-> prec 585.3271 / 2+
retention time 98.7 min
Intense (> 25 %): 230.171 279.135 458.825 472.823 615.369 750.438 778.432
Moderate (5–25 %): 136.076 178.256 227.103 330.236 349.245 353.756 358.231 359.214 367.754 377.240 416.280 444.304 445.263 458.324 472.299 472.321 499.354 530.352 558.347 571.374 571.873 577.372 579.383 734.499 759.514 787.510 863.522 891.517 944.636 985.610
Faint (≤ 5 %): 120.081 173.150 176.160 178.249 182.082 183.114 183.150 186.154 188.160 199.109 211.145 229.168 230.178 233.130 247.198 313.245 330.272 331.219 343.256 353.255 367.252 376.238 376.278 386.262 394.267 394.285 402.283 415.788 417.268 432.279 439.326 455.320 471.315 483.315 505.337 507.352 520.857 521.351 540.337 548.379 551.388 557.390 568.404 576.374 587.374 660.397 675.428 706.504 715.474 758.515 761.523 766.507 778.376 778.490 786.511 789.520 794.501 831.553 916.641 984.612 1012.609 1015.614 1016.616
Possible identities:
1) [TMT6plex]-QSLGYIPY: 98%
Mass error: +5.6 ppm
Matched intensity: 54%
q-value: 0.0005
Source protein: Outer membrane efflux protein (Dhaf_4480, B8FWI3)
Precursor neutral mass: 1168.640 Da
Cleavage: one end was not made by the enzyme
Fragment annotation: y_1 +Y at 182.082, y_2 +P at 279.135, b_1 +[TMT6plex]-Q at 358.231, b_2 +S at 445.263, b_3 +L at 558.347, b_4 +G at 615.369, b_5 +Y at 778.432, b_6 +I at 891.517, b_3-H2O at 540.337, a_1 at 330.236, a_2 at 417.268, a_3 at 530.352, a_4 at 587.374, a_5 at 750.438, a_6 at 863.522, imm Y at 136.076, tag ion at 230.171

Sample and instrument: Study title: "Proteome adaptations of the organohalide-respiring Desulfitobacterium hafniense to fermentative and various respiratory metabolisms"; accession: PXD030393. The sample under study is from Desulfitobacterium hafniense DCB-2. Experimental condition: strain: DCB-2; material: cells; extract: OFF-Gel peptide fraction; fraction: 06. Proteins were cut into peptides with trypsin. Spectra from Orbitrap Fusion Lumos, fragmentation method HCD.